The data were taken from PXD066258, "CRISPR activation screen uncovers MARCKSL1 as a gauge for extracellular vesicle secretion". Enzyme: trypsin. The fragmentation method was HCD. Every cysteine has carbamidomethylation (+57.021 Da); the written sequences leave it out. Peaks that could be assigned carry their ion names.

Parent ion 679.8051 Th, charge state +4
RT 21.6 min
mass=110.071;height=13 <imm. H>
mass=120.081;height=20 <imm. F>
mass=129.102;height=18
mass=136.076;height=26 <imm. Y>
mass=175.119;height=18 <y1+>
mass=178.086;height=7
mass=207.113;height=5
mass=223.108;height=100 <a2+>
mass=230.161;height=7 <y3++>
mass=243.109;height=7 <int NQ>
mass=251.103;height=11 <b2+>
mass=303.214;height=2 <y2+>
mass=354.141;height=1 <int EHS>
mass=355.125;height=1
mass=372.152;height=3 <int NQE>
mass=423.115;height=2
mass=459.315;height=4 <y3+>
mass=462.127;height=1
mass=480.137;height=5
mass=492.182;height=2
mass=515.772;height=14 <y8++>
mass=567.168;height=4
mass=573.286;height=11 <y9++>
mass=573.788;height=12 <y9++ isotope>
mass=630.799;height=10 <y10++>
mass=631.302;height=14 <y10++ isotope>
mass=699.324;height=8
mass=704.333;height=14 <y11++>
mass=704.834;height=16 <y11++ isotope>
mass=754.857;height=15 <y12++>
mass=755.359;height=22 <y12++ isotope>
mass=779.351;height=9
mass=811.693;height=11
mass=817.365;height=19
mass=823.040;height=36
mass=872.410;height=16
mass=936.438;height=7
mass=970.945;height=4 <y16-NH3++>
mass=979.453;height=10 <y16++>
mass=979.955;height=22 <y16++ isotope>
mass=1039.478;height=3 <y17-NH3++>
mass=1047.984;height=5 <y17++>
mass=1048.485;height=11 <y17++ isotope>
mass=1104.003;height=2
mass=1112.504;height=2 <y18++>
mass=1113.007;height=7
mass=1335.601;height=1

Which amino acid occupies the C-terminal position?
R = arginine.

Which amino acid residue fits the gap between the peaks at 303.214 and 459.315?
The residue matching the gap of 156.101 is arginine (R), residue mass 156.101.

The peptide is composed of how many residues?
22 residues.

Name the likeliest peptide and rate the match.
SYNQEHSQSFTFDDAQQEDRKR [firm, 99%]